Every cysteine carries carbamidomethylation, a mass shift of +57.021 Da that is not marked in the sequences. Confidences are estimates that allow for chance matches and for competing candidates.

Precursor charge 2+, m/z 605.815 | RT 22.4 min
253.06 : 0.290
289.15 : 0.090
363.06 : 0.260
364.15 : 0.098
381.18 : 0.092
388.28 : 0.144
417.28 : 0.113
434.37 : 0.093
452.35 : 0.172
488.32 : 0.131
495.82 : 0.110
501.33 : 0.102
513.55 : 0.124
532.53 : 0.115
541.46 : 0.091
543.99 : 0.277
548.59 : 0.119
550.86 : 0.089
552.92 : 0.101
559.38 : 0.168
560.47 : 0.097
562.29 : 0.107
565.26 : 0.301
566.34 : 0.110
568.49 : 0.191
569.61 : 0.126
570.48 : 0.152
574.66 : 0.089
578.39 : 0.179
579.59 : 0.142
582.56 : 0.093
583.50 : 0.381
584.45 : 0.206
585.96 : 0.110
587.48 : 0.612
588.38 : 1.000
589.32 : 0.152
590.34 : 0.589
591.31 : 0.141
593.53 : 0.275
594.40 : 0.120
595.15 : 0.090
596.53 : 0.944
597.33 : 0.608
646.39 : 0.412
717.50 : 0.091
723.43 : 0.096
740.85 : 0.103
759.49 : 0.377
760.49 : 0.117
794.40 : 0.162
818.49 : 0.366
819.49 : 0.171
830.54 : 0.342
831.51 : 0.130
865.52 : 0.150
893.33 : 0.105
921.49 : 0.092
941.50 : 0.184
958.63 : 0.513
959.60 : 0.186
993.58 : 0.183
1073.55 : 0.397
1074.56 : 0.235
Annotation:
417.28  y4
488.32  y5 +A
559.38  y6 +A
646.39  y7 +S
759.49  y8 +L
830.54  y9 +A
958.63  y10 +Q
1073.55  y11 +D
253.06  b2 +HD
381.18  b3 +Q
452.35  b4 +A
565.26  b5 +L
723.43  b7 +SA
794.40  b8 +A
865.52  b9 +A
993.58  b10 +Q
363.06  b3-H2O
434.37  b4-H2O
596.53  precursor-H2O^2
566.34  b5 13C
760.49  y8 13C
831.51  y9 13C
959.60  y10 13C
1074.56  y11 13C
Candidate peptides: {"HDQALSAAAQAK": "very high, 99%"}
Mods: none; Formula: C50H83N17O18; Explained intensity: 43%; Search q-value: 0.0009; Residues whose order the peaks leave open: A11-K12

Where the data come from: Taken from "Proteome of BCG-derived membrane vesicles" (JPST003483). The sample material stems from Mycobacterium tuberculosis variant bovis BCG. The sample: strain: BCG; material: membrane vesicles; extract: SDS-PAGE in-gel tryptic digest. The protein sample was treated with trypsin for digestion. Mass spectrometer used: LTQ Orbitrap Velos Pro. Expect fragment mass errors of up to 0.5 m/z.